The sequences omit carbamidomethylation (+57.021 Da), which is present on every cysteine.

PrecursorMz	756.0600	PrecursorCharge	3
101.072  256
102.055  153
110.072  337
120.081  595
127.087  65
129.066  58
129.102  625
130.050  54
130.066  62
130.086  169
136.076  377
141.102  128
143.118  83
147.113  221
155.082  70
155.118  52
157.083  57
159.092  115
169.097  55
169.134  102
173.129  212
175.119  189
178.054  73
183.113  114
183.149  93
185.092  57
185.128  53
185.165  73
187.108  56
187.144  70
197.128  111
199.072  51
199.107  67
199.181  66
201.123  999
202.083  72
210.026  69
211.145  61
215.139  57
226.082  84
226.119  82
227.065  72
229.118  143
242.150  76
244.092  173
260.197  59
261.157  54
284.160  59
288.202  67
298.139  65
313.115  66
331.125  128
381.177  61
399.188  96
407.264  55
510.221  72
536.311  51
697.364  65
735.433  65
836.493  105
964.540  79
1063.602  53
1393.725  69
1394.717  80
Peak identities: 101.072 imm Q | 102.055 imm E | 120.081 imm F | 129.102 y1-H2O | 130.086 y1-NH3 | 147.113 y1 | 201.123 a2 | 229.118 b2 | 260.197 y2 | 313.115 int(QDS-H2O) | 331.125 int(QDS) | 407.264 y3 | 536.311 y4 | 697.364 y12 2+ | 735.433 y6 | 836.493 y7 | 964.540 y8 | 1063.602 y9 | 1393.725 y12 | 1394.717 y12 M+1
Putative IDs:
- DIQDSLTVSNEVQTAKEFIK at M+1	high
Modified residues: none
Chemical formula: C98H161N25O36
Explained intensity: 49%
Protein match: F-actin-capping protein subunit alpha-2 (CAPZA2, P47755)
Organism: Homo sapiens
Observed mass: 2265.158 Da (M+1 peak)

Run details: Sample organism: Homo sapiens. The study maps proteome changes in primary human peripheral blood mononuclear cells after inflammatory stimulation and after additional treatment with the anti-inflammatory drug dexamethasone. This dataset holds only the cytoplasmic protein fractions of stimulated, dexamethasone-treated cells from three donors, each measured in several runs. The digest was prepared with trypsin. Ions fragmented via HCD.